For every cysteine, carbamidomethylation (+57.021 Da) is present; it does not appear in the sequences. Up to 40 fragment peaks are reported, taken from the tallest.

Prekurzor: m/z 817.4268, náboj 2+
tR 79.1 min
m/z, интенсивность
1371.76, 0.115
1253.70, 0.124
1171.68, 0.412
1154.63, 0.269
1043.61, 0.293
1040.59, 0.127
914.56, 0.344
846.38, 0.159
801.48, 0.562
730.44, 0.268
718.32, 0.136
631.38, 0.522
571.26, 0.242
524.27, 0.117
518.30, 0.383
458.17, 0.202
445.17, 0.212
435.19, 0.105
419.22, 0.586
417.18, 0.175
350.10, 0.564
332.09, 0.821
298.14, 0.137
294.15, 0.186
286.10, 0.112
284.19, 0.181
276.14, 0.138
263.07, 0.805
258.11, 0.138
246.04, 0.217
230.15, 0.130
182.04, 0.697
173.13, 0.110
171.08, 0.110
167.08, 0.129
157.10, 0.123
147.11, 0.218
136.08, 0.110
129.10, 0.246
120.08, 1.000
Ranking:
- DM(+15.99)SIQELAVLVSGQK (near certain, 99%)
Modified residues: oxidation on M2; Share of listed intensity explained: 61%; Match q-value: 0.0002; Protein's organism: Homo sapiens; Neutral mass: 1632.839 Da
Fragment ions:
- y1-H2O, 129.10
- y1, 147.11
- int. QE, 258.11
- b2, 263.07
- int. LAV, 284.19
- b3-CH4SO, 286.10
- b3-H2O, 332.09
- b3, 350.10
- y4, 419.22
- b4-H2O, 445.17
- y5, 518.30
- y6, 631.38
- y7, 730.44
- y8, 801.48
- y9, 914.56
- y10, 1043.61
- y11-NH3, 1154.63
- y11, 1171.68
- y13, 1371.76

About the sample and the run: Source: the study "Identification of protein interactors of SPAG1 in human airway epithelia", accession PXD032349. Species: Homo sapiens. The protease here was trypsin. Mass spectrometer: Q Exactive HF. Fragmentation method: HCD.